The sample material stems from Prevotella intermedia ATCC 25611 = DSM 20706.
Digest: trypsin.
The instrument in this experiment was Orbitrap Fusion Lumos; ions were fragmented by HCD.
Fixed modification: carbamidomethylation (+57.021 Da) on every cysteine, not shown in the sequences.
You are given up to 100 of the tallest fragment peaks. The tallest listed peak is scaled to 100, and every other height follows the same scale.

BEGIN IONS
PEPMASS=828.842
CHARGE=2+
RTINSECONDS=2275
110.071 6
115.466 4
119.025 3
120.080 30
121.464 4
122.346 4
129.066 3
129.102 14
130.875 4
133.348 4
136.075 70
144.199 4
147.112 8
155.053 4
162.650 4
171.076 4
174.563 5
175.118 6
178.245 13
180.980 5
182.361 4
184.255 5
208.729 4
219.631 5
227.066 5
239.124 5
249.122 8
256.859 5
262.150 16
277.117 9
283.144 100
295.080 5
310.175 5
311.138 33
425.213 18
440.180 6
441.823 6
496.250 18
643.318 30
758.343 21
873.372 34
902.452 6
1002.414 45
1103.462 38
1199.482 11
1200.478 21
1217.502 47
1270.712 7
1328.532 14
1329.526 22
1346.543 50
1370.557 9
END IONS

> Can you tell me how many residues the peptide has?
13 amino acid residues.

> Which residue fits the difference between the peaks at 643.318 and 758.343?
Between the peaks lies a gap of 115.025, matching aspartate (D), for which the residue mass is 115.027.

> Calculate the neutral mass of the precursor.
With 1.00728 as the proton mass, (m/z − 1.00728) × 2 = 1655.669 Da.

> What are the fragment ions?
120.080 = imm. F, 136.075 = imm. Y, 175.118 = y1, 249.122 = internal FE-CO, 262.150 = y2, 277.117 = internal FE, 283.144 = a2, 311.138 = b2, 425.213 = y3, 440.180 = b3, 496.250 = y4, 643.318 = y5, 758.343 = y6, 873.372 = y7, 1002.414 = y8, 1103.462 = y9, 1199.482 = y10-H2O, 1200.478 = y10-NH3, 1217.502 = y10, 1328.532 = y11-H2O, 1329.526 = y11-NH3, 1346.543 = y11

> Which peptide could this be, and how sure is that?
YFENTEDDFAYSR
Estimated probability: 0.99

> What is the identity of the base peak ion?
m/z 283.144 corresponds to a2, i.e. the first 2 residues (YF), charge 1+, minus CO.